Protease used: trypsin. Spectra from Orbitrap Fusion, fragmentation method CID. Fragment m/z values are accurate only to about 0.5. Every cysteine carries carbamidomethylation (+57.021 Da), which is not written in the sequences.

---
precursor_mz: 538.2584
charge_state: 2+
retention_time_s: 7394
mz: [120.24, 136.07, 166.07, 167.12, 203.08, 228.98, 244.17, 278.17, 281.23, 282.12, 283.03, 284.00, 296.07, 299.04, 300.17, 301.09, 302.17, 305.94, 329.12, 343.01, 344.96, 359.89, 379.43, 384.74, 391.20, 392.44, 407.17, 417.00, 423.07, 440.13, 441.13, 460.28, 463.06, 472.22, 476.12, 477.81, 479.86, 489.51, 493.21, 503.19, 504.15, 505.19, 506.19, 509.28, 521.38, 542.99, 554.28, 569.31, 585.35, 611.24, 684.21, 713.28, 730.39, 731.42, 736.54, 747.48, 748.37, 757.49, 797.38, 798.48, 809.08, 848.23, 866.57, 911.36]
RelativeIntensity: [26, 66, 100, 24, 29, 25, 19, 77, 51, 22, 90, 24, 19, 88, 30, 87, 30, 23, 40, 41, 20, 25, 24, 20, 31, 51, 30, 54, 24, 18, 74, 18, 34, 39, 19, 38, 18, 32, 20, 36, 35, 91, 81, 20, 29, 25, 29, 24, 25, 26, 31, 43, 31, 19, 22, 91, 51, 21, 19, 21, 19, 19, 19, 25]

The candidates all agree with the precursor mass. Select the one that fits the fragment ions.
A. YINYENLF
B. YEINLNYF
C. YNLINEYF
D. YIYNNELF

C

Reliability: 95%
Peak assignments:
y1+: 166.07
b2+: 278.17
y2+: 329.12
b3+: 391.20
b6+: 747.48
b6+ isotope: 748.37
y6+: 798.48